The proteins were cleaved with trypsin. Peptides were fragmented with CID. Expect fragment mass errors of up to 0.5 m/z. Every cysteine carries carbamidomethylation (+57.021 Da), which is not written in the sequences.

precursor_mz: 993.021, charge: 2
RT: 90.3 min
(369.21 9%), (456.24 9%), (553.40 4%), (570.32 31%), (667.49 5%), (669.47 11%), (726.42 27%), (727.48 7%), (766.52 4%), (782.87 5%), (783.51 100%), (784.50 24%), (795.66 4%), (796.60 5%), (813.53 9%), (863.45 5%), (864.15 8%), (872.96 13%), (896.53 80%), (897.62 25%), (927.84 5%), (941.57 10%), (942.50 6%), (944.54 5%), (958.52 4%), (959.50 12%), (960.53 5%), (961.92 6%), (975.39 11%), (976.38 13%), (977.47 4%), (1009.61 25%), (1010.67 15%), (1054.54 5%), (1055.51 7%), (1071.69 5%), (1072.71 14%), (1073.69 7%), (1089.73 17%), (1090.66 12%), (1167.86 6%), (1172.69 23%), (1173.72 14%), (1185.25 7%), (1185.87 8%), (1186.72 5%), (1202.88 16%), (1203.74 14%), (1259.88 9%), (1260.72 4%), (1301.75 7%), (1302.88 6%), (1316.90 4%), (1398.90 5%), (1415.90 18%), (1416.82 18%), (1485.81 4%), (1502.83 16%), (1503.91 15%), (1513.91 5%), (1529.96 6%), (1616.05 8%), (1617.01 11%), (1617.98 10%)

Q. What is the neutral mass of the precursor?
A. The value is 1984.027 Da, the product of (m/z − 1.00728) and 2.

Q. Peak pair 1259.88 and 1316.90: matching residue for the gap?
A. The gap comes to 57.02. The residue that fits is glycine (G), residue mass 57.02.

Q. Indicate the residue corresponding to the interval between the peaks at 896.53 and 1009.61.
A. The two peaks differ by 113.08; this matches leucine or isoleucine (L/I), residue mass 113.08.

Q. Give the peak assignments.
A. 369.21 (y3), 456.24 (y4), 570.32 (y5), 669.47 (y6), 726.42 (y7), 783.51 (y8), 896.53 (y9), 1009.61 (y10), 1172.69 (y11), 1301.75 (y12), 1502.83 (y14), 1616.05 (y15), 813.53 (b7), 1089.73 (b9), 1259.88 (b11), 1316.90 (b12), 1529.96 (b14), 1617.01 (b15), 766.52 (y8-NH3), 1485.81 (y14-NH3), 667.49 (b6-NH3), 796.60 (b7-NH3), 958.52 (b8-H2O), 959.50 (b8-NH3), 1071.69 (b9-H2O), 1415.90 (b13 or y13), 727.48 (y7+i), 784.50 (y8+i), 897.62 (y9+i), 960.53 (b8-NH3+i), 1010.67 (y10+i), 1090.66 (b9+i), 1173.72 (y11+i), 1260.72 (b11+i), 1302.88 (y12+i), 1503.91 (y14+i), 1617.98 (b15+i)

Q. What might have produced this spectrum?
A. LQQLSNEYILGGVNSPSR[Label:13C(6)15N(4)]
P(correct): 0.99